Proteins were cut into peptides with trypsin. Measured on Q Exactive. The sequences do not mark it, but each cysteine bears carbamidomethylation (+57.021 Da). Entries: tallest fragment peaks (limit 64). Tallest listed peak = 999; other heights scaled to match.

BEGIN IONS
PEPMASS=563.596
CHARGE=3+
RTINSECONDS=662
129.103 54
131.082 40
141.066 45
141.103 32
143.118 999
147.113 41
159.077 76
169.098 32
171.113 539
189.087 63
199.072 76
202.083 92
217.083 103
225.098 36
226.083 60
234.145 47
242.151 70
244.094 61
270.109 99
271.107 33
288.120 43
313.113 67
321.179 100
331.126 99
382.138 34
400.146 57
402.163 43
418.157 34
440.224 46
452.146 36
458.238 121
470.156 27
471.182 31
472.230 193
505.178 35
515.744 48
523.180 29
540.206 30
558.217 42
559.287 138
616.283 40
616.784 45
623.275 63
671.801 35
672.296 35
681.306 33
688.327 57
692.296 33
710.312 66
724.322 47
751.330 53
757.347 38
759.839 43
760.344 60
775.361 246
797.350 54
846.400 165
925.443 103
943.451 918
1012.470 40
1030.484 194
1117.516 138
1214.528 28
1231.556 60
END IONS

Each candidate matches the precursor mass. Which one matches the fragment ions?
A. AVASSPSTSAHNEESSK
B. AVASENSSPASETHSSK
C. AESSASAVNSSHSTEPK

Result: B, AVASENSSPASETHSSK.

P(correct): 0.99
Matched peaks:
y1	147.113
y2	234.145
y3	321.179
y4	458.238
y5	559.287
y6	688.327
y7	775.361
y8	846.400
y9	943.451
y9++	472.230
y10	1030.484
y10++	515.744
y11	1117.516
y12++	616.283
y14++	724.322
y15++	759.839
b2	171.113
b3	242.151
b13	1231.556
y1-H2O	129.103
y4-H2O	440.224
y7-H2O	757.347
y9-H2O	925.443
y10-H2O	1012.470
y13-H2O++	671.801
y13-NH3++	672.296
y15-NH3++	751.330
b13-NH3	1214.528
a2	143.118
internal-AS-CO	131.082
internal-AS-H2O	141.066
internal-PA-CO	141.103
internal-AS	159.077
internal-PA	169.098
internal-SE-CO	189.087
internal-SE-H2O	199.072
internal-NS	202.083
internal-SE	217.083
internal-HS	225.098
internal-EN-H2O	226.083
internal-EN	244.094
internal-ASE-H2O	270.109
internal-ASE	288.120
internal-SEN-H2O	313.113
internal-SEN	331.126
internal-ASEN	402.163
internal-SENS	418.157
y12++ iso1	616.784
y15++ iso1	760.344